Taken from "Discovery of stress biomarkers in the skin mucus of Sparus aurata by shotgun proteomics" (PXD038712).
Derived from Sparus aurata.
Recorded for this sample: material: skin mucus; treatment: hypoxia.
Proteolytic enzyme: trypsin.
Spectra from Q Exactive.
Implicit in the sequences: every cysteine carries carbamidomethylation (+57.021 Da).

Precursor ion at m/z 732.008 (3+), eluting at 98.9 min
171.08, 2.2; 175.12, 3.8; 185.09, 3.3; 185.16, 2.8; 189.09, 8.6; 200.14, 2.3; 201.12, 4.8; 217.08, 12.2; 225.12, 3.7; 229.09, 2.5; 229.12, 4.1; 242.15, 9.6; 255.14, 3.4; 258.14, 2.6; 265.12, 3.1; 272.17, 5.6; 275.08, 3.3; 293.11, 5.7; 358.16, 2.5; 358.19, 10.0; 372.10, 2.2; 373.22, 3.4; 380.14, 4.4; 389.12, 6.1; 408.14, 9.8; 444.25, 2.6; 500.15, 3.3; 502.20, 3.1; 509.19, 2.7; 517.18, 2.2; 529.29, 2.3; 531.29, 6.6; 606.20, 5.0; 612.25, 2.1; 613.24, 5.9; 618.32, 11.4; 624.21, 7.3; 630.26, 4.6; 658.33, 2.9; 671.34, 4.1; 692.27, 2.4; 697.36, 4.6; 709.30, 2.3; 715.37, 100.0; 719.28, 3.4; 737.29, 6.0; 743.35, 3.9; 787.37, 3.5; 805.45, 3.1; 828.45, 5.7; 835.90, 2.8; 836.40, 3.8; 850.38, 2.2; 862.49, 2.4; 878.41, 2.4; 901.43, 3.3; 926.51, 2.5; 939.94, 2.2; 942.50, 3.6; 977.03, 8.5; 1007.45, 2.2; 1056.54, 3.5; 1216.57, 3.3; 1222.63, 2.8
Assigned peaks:
y1 +R: 175.12
y2 +P: 272.17
y3 +T: 373.22
y4 +A: 444.25
y5 +S: 531.29
y6 +S: 618.32
y7 +P: 715.37
y7^2: 358.19
y8 +L: 828.45
y9 +N: 942.50
y10 +N: 1056.54
y11 +C: 1216.57
b2 +SE: 217.08
b3 +Y: 380.14
b4 +E: 509.19
b5 +D: 624.21
b6 +I: 737.29
b7 +L: 850.38
y2-NH3: 255.14
y7-H2O: 697.36
b5-H2O: 606.20
b6-H2O: 719.28
a2: 189.09
a6: 709.30
internal PS: 185.09
internal DI-CO: 201.12
internal NN: 229.09
internal DI: 229.12
internal LQ: 242.15
internal EY-CO: 265.12
internal CN: 275.08
internal EY: 293.11
internal EDI: 358.16
internal CNN: 389.12
internal YED: 408.14
internal CNNL: 502.20
internal QCNN: 517.18
Match: SEYEDILQCNNLPSSATPR (prob. 99%)
Modifications: only the fixed ones
Chemical formula: C91H144N26O35S
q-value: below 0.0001
Protein: Zgc:152830 (zgc:152830, A0A671U9K6)
Observed mass: 2193.002 Da